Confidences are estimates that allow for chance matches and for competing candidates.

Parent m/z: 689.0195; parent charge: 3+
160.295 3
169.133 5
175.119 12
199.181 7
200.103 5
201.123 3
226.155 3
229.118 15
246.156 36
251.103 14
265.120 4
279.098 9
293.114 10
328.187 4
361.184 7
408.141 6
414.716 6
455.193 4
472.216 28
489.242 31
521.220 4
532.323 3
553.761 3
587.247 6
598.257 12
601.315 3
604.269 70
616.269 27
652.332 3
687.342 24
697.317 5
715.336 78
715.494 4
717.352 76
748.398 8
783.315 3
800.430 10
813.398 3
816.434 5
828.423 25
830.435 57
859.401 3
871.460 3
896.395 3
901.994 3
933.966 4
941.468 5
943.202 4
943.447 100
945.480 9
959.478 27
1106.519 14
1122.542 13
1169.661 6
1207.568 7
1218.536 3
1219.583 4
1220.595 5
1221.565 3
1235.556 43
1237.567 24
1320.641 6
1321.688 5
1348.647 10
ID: AQM(+15.99)SPHDIPKPVTDFLPR
Est. probability: 90%
PTMs: oxidation on M3
Molecular formula: C92H145N25O27S
Calculated monoisotopic mass: 2064.0462 Da
Share of listed intensity explained: 10%
Bonds covered: 6 of 17
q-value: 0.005
Protein: Leucine-rich repeat-containing protein 25 (Lrrc25, Q8K1T1)
Ions assigned: y1 at 175.119, b2 at 200.103, y4 at 532.323, y6 at 748.398, b7 at 783.315, y7-NH3 at 830.435, b8 at 896.395, y10 at 1169.661
Another precursor seems to contribute: RAEDGSVIDYELIDQDAR (3+), giving y2 at 246.156, y3 at 361.184, b4 at 472.216, y4 at 489.242, y5 at 604.269, b6 at 616.269, b7 at 715.336, y6 at 717.352, b8 at 828.423, b9 at 943.447, y8 at 959.478, y9 at 1122.542, b11 at 1235.556, y10 at 1237.567

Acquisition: The sample was obtained from Mus musculus. Cleavage enzyme: trypsin. MS/MS on Orbitrap Exploris 480, fragmentation by HCD.